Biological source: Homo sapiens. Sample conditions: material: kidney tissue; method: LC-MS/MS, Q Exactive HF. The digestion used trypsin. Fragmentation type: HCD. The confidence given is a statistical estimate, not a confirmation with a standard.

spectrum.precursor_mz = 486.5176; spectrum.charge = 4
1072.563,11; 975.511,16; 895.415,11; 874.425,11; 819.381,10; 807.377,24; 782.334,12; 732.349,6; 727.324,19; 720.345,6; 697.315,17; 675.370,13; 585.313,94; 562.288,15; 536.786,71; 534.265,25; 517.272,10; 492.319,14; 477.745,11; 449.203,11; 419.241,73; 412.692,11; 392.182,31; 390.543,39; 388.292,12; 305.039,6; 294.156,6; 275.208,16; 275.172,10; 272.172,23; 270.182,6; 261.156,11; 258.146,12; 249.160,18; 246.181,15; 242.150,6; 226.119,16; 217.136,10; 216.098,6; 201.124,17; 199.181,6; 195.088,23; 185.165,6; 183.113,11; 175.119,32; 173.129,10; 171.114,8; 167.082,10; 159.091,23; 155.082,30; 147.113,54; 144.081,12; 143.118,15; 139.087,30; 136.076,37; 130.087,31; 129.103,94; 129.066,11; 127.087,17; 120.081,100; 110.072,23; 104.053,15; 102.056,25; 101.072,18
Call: LYDILGVPPGASENELKK
Confidence in the match: 0.90
PTMs: none
Error: +0.1 ppm
Share of listed intensity explained: 42%
Cleavages seen: 8 of 17
Protein's organism: Homo sapiens
Measured neutral mass: 1942.041 Da
Order not fixed by the main ion series: L1-D3, I4-G6, G10-E15
Annotation: 129.10 y1-H2O, 585.31 y11²⁺, 536.79 y10²⁺, 147.11 y1, 390.54 y11³⁺, 136.08 immonium Y, 130.09 y1-NH3, 392.18 b3, 102.06 immonium E, 249.16 a2, 275.21 y2, 226.12 internal PGA, 975.51 y9, 675.37 b6, 388.29 y3, 1072.56 y10, 216.10 internal GAS, 270.18 internal LGV